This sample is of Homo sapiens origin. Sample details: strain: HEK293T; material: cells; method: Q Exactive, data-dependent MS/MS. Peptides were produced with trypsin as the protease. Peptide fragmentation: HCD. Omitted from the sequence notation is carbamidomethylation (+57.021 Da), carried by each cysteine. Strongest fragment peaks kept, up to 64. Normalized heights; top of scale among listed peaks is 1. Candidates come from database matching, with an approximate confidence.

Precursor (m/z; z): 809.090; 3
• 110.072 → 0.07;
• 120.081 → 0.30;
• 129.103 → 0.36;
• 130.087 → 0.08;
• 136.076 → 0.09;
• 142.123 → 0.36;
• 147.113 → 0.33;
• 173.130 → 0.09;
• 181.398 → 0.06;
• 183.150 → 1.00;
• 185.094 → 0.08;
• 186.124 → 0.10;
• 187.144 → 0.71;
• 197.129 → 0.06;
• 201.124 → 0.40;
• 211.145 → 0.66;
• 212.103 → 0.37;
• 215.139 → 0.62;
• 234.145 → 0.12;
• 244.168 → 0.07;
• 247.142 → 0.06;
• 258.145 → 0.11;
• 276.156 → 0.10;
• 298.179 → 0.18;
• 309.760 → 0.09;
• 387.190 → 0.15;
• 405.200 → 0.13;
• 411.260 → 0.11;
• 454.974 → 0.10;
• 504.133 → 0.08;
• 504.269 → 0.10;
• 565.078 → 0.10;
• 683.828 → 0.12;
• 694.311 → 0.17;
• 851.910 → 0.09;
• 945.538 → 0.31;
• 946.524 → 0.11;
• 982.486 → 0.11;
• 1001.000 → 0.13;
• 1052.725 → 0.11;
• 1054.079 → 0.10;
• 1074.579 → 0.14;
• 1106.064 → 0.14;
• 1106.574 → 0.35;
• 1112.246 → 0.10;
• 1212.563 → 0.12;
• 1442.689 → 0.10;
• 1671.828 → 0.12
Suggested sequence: ITPLSLQ(deam)TQGSSHETLNIVEEK, probability 0.65; or ITPLSLQTQ(deam)GSSHETLNIVEEK, probability 0.20
The fragments leave the site open.
Annotated peaks (top candidate):
| m/z | ion |
|---|---|
| 147.113 | y1 +K |
| 276.156 | y2 +E |
| 405.200 | y3 +E |
| 504.269 | y4 +V |
| 945.538 | y8 |
| 1074.579 | y9 +E |
| 1671.828 | y15 |
| 1001.000 | y18²⁺ +SLQ(deam) |
| 1106.064 | y20²⁺ +PL |
| 215.139 | b2 +IT |
| 129.103 | y1-H2O |
| 130.087 | y1-NH3 |
| 258.145 | y2-H2O |
| 387.190 | y3-H2O |
| 197.129 | b2-H2O |
| 187.144 | a2 |
| 298.179 | internal-PLS |
| 411.260 | internal-PLSL |
| 110.072 | Imm-H |
| 1106.574 | y20²⁺ 13C |